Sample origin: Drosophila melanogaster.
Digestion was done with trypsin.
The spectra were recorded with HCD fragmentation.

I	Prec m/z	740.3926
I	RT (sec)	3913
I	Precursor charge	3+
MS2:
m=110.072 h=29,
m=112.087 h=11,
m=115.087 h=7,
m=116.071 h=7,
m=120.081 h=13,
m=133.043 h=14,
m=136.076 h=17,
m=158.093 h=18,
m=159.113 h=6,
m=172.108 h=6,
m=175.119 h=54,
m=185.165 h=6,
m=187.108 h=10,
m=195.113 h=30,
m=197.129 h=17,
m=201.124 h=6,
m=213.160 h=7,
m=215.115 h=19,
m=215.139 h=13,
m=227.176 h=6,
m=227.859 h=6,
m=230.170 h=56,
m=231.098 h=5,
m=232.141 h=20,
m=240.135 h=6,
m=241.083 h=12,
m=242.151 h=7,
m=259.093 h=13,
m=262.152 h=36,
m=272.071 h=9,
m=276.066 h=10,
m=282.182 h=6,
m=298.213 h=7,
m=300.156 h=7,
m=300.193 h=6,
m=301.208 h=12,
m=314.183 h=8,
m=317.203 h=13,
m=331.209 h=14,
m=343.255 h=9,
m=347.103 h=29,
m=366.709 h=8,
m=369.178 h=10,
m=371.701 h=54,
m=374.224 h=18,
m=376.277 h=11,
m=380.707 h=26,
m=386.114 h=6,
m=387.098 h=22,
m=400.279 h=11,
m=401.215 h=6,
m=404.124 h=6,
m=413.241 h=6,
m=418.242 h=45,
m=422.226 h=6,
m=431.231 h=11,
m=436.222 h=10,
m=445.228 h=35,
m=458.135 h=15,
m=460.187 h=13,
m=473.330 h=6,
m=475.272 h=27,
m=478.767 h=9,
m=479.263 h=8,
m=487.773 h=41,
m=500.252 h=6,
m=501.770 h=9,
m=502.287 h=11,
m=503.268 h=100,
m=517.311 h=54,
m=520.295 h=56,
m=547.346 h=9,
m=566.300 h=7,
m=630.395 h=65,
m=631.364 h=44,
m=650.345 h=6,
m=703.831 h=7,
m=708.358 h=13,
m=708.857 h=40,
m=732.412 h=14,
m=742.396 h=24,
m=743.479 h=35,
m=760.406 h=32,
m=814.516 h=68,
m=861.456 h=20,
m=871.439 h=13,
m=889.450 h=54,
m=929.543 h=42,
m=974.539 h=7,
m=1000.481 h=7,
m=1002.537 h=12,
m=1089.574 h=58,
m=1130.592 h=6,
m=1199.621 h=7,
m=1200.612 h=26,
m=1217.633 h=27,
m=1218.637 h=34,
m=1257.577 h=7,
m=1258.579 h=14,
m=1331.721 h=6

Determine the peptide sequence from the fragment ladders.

Neutral precursor mass: 2218.156 Da, from m/z 740.3926 at charge 3+.

The y series is read from the C-terminus and starts from water plus a proton (19.018):
y1 175.119: +156.101 = R
y2 232.141: +57.022 = G
y3 331.209: +99.068 = V
y4 418.242: +87.033 = S
y5 517.311: +99.069 = V
y6 630.395: +113.084 = L/I
y7 743.479: +113.084 = L/I
y8 814.516: +71.037 = A
y9 929.543: +115.027 = D
y10 1089.574: +160.031 = C(+57.02)
y11 1217.633: +128.059 = Q
Last y ion to whole peptide (MH+): 1001.53 = a gap, left open

b series from the N-terminal end, starting value H+ (1.007):
b(n) 631.364: +630.357 = a gap, left open
b(n) 760.406: +129.042 = E
b(n) 889.450: +129.044 = E
b(n) 1002.537: +113.087 = L/I
b(n) 1130.592: +128.055 = Q

Sequence with mass gaps: (630.357 Da)EELQC(+57.02)DALLVSVGR. L is written for L/I.

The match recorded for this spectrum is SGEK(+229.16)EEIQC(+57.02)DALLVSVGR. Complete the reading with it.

- SGEK(+229.16): calculated 630.354, observed 630.357
Whole peptide: calculated 2218.147 Da, measured 2218.156.

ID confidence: secure, 99%
Ions assigned: 814.516 y(8), 630.395 y(6), 1089.574 y(10), 230.170 intact tag, 889.450 b(6), 175.119 y(1), 517.311 y(5), 371.701 b(5)-H2O 2+, 418.242 y(4), 631.364 b(4), 929.543 y(9), 743.479 y(7), 445.228 b(6) 2+, 1218.637 y(11) isotope, 760.406 b(5), 347.103 C(+57.02)DA internal, 1217.633 y(11), 380.707 b(5) 2+, 1200.612 y(11)-NH3, 742.396 b(5)-H2O, 861.456 a(6), 232.141 y(2), 215.115 y(2)-NH3, 158.093 y(1)-NH3, 331.209 y(3), 133.043 immonium C(cam), 732.412 a(5), 871.439 b(6)-H2O, 460.187 C(+57.02)DAL internal, 259.093 EE internal, 1002.537 b(7), 241.083 EE-H2O internal, 112.087 immonium R-NH3, 276.066 C(+57.02)D internal, 187.108 VS internal, 436.222 b(6)-H2O 2+, 501.770 b(7) 2+, 314.183 y(3)-NH3, 300.156 DAL internal, 974.539 a(7), 1199.621 y(11)-H2O, 298.213 ALL internal, 242.151 IQ internal, 213.160 LV internal, 227.176 LL internal, 404.124 QC(+57.02)D internal, 185.165 LV-CO internal, 300.193 LVS internal, 282.182 LVS-H2O internal, 159.113 VS-CO internal, 401.215 y(4)-NH3, 413.241 DALL internal, 1130.592 b(8), 231.098 EE-CO internal